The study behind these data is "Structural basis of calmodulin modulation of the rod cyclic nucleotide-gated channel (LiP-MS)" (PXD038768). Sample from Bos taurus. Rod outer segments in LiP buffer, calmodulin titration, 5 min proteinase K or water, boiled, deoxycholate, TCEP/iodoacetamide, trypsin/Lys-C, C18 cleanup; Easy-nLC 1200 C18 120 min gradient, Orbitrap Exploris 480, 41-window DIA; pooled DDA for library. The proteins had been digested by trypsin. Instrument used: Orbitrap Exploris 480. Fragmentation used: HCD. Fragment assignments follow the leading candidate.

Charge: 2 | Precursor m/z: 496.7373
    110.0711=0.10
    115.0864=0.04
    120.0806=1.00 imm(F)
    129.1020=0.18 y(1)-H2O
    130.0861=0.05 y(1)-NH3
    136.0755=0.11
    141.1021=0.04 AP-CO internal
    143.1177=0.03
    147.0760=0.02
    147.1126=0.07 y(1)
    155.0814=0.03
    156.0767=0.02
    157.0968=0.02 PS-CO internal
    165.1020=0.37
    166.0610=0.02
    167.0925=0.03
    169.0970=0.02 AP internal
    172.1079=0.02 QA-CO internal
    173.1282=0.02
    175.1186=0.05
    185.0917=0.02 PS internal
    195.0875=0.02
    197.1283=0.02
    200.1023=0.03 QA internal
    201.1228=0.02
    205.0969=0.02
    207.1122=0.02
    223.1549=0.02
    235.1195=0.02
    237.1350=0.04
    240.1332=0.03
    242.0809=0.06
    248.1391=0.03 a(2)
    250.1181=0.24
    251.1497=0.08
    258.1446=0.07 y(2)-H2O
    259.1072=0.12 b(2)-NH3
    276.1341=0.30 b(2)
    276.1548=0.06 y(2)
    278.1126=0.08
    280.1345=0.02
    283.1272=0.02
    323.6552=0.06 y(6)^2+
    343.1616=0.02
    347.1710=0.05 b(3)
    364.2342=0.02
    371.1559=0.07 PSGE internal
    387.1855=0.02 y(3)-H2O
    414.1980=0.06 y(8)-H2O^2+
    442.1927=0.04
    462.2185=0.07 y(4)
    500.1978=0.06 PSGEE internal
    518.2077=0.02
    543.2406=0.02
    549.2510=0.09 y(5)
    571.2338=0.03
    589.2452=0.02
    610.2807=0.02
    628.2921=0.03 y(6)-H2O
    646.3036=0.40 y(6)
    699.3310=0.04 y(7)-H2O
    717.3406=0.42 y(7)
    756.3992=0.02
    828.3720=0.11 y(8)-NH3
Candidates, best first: {"FQAPSGEEK": "99%"}
Modified residues: none
Molecular formula: C43H65N11O16
Intensity explained: 67%
From protein: Pleckstrin homology domain-containing family O member 2 (PLEKHO2, Q32LQ1)
Protein positions: 99-107
Organism: Bos taurus
Observed mass: 991.460 Da
Order not fixed by the main ion series: F1-Q2, G6-E7